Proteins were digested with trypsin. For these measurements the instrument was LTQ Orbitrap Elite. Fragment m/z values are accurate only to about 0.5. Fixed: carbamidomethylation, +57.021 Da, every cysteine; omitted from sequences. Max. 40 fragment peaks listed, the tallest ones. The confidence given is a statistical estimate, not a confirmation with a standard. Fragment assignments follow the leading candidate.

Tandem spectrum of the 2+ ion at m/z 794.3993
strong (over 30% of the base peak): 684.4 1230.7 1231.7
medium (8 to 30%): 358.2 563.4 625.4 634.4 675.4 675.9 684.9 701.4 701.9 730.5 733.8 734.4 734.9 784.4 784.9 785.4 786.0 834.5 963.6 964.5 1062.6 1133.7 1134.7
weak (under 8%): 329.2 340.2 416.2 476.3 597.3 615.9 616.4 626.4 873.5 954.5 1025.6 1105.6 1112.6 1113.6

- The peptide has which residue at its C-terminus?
  R, that is, arginine.

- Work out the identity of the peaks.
  329.2 y3, 476.3 y4, 563.4 y5, 634.4 y6, 834.5 y8, 963.6 y9, 1062.6 y10, 1133.7 y11, 1230.7 y12, 615.9 y12(2+), 684.4 y13(2+), 358.2 b3, 625.4 b6, 954.5 b9, 1025.6 b10, 1112.6 b11, 616.4 y6-H2O, 675.4 y13-H2O(2+), 340.2 b3-H2O, 597.3 a6, 785.4 precursor-H2O(2+), 626.4 b6+i, 964.5 y9+i, 1113.6 b11+i, 1134.7 y11+i, 1231.7 y12+i

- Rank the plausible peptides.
  YGHPAVETVASFPGR
P(correct): 99%

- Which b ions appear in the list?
  b3, b6, b9, b10 and b11.